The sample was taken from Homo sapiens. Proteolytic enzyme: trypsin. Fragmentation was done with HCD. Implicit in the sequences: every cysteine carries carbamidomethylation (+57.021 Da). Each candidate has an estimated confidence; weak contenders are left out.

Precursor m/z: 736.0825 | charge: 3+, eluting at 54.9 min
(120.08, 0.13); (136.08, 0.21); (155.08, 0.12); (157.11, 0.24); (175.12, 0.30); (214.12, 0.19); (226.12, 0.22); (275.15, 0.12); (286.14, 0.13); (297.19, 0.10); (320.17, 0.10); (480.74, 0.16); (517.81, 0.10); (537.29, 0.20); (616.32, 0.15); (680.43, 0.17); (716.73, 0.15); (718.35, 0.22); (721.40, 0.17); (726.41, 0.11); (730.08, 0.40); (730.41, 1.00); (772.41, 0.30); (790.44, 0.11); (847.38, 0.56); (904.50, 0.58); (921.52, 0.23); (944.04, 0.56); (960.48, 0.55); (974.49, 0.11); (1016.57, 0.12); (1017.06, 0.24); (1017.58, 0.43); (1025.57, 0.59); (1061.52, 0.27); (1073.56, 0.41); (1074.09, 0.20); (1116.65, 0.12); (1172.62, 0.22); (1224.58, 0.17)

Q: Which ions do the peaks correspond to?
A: 175.12 = y1 +R | 921.52 = y8 | 517.81 = y9++ +L | 680.43 = y12++ +ILV | 944.04 = y17++ | 1025.57 = y18++ +Y | 320.17 = b2 +RY | 718.35 = b6 | 847.38 = b7 +E | 960.48 = b8 +I | 480.74 = b8++ | 1073.56 = b9 +L | 537.29 = b9++ | 1172.62 = b10 +V | 1016.57 = b18++ | 157.11 = y1-H2O | 790.44 = y6-NH3 | 904.50 = y8-NH3 | 1017.58 = y9-NH3 | 1116.65 = y10-NH3 | 1017.06 = y18-NH3++ | 730.08 = prec-H2O+++ | 730.41 = prec-NH3+++ | 136.08 = immonium Y

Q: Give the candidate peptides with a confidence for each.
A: RYPTAEEILVLGGYLRLSR (confidence 0.99)

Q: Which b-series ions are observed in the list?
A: b2, b6, b7, b8, b9, b10 and b18.

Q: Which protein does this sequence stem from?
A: Phostensin (PPP1R18, Q6NYC8), residues 505 to 523.

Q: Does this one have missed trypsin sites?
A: Cleavage was missed after R1 and R16, for a total of 2.

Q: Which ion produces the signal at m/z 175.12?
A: The annotation at m/z 175.12 is y1, which stands for the last residue (R), charge 1+.